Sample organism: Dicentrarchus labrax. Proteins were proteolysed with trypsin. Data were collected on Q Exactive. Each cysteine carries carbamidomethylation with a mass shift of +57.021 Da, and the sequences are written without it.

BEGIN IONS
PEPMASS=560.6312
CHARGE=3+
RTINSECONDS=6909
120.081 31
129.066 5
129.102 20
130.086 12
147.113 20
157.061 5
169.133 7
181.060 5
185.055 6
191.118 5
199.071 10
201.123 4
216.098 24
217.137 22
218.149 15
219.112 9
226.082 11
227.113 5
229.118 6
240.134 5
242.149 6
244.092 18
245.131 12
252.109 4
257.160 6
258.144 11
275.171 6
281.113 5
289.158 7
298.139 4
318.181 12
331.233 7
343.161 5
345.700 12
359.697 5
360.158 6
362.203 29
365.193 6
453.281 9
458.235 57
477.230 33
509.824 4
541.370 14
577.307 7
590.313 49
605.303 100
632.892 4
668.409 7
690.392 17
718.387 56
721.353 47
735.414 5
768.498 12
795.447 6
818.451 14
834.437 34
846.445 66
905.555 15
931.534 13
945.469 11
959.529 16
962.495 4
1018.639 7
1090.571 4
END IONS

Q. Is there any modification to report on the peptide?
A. No, none.

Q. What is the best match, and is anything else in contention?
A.
#1 SRVDFLQLMIDSQK - 99%

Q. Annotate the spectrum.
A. 120.081 immonium F, 129.102 y1-H2O, 130.086 y1-NH3, 147.113 y1, 201.123 internal ID-CO, 216.098 internal SQ, 217.137 internal LM-CO, 227.113 b2-NH3, 229.118 internal ID, 242.149 internal LQ, 245.131 internal LM, 257.160 y2-H2O, 258.144 y2-NH3, 275.171 y2, 359.697 b6++, 360.158 internal MID, 362.203 y3, 458.235 b4, 477.230 y4, 577.307 a5, 590.313 y5, 605.303 b5, 690.392 a6, 718.387 b6, 721.353 y6, 818.451 a7, 834.437 y7, 846.445 b7, 931.534 a8, 945.469 y8-NH3, 959.529 b8, 962.495 y8, 1090.571 b9

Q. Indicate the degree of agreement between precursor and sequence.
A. The calculated m/z comes out at 560.6310, for an error of +0.3 ppm.